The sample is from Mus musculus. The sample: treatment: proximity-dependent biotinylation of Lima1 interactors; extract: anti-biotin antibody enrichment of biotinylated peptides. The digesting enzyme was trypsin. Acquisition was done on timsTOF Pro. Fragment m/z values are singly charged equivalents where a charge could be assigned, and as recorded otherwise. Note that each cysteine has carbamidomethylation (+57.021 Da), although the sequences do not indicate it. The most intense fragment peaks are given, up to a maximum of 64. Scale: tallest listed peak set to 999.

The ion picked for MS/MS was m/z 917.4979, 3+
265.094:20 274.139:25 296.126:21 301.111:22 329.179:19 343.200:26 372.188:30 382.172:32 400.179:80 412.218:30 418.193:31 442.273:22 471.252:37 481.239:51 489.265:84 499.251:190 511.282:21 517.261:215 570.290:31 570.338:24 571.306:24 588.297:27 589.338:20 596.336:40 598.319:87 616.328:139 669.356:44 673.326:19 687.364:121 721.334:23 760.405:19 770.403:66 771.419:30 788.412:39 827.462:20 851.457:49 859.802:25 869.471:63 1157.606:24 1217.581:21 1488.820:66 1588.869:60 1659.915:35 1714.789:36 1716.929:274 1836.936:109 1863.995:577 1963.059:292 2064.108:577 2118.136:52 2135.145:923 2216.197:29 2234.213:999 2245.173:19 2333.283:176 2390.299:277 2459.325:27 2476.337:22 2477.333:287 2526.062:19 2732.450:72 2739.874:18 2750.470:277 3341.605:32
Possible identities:
- SSVSGVVATVFGATGFLGRYVVNHLGR - high
Mods: none | Theoretical neutral mass: 2749.4664 Da | Matched intensity: 84% | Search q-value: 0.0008 | Species: Mus musculus | Order not shown by the fragments: S1-V3, T14-R27
Ion assignments: 274.139 b3, 400.179 b5-18, 418.193 b5, 489.265 a6, 499.251 b6-18, 517.261 b6, 598.319 b7-18, 616.328 b7, 669.356 b8-18, 687.364 b8, 770.403 b9-18, 788.412 b9, 869.471 b10-18, 1588.869 y14, 1659.915 y15, 1716.929 y16, 1863.995 y17, 1963.059 y18, 2064.108 y19, 2118.136 y20-17, 2135.145 y20, 2216.197 y21-18, 2234.213 y21, 2333.283 y22, 2390.299 y23, 2459.325 y24-18, 2477.333 y24, 2750.470 prec